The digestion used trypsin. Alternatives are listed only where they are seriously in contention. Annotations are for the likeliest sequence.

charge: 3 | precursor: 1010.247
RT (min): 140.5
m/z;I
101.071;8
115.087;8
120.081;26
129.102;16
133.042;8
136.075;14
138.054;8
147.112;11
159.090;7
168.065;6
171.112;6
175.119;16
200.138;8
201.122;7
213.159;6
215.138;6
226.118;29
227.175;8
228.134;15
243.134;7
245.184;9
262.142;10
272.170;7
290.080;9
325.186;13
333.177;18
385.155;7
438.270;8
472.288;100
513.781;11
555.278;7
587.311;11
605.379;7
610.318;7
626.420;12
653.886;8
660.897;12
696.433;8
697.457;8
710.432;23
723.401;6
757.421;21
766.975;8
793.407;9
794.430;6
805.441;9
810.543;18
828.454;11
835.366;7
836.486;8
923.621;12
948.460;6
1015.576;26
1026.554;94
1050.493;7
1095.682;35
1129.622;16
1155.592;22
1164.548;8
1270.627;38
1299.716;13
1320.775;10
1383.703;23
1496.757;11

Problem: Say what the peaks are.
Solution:
y4: 472.288
y10: 1026.554
y12: 1270.627
b11: 1095.682
int(PQ): 226.118
b14++: 710.432
y13: 1383.703
y11: 1155.592
y7: 757.421
b8: 810.543
y1: 175.119
y4-NH3++: 228.134
int(PQV): 325.186
b9: 923.621
b13++: 660.897
b6: 626.420
y5: 587.311
y10++: 513.781
y8: 828.454
b13: 1320.775
y15++: 805.441
immonium Q: 101.071
b7: 697.457
b15++: 766.975
int(IL): 227.175
int(PQVL): 438.270
int(PTAGLD): 555.278
int(LS): 201.122
int(VL): 213.159
int(LG): 171.112
int(LT): 215.138

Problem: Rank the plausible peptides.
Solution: KLTLGIAILGDPQVLLLDEPTAGLDPLSR - 0.99
Further peaks fit a co-eluting peptide: AFADAMEVIPSTLAENAGLNPISTVTELR (3+), giving b8 835.366, y9 1015.576, y10 1129.622, y12 1299.716